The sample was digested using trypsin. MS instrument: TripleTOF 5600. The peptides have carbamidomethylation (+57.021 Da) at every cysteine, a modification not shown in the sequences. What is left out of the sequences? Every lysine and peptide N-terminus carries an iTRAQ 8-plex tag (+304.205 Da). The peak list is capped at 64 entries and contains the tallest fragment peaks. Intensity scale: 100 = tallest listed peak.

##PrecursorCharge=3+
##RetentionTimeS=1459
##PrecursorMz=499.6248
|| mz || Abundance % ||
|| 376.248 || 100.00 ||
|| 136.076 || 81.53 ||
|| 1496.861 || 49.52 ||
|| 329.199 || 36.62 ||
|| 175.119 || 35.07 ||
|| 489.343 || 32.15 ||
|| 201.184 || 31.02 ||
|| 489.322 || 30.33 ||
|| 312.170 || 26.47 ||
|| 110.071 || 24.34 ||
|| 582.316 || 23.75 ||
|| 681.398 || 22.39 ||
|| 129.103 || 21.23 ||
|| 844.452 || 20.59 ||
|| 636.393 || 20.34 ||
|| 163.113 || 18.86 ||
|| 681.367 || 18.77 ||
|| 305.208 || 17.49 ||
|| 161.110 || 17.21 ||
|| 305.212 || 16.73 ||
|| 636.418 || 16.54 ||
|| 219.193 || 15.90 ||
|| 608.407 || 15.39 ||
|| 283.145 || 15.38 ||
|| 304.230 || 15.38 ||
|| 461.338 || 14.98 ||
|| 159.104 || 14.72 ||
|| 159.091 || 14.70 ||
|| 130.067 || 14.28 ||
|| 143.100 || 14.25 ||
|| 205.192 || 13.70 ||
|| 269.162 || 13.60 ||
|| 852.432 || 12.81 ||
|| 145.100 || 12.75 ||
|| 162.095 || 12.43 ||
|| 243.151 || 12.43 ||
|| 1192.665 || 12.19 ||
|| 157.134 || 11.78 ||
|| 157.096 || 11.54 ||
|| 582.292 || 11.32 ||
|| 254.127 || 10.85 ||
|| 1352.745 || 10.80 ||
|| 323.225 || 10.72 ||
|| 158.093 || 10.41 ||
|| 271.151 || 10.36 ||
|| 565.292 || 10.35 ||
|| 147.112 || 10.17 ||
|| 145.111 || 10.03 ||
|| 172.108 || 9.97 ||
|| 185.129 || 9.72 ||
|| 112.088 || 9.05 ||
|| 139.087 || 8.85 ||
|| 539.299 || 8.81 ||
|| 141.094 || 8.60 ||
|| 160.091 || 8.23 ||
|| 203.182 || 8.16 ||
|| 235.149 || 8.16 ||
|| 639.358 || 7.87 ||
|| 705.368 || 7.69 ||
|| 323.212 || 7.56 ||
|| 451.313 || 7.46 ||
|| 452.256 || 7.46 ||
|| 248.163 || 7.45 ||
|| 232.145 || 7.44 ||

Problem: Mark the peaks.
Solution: 175.119 -> y1 +R | 232.145 -> y2 +G | 329.199 -> y3 +P | 243.151 -> y4++ +R | 376.248 -> b1 +A | 489.343 -> b2 +L | 636.393 -> b3 +F | 158.093 -> y1-NH3 | 312.170 -> y3-NH3 | 582.316 -> y5-NH3 | 681.367 -> y6-NH3 | 844.452 -> y7-NH3 | 461.338 -> a2 | 608.407 -> a3 | 1496.861 -> precursor | 271.151 -> internal-NR | 112.088 -> immonium R-NH3 | 136.076 -> immonium Y | 305.212 -> whole tag

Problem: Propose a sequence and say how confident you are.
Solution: ALFYVNRPGR
Confidence in the match: 0.99

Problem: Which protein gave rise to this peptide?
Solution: Cystatin fetuin-B-type domain-containing protein (FETUB, A0ABI7ZI23), residues 159 to 168.

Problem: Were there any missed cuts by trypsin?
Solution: Missed cleavages: none.

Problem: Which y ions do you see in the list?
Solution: y1, y2, y3 and y4.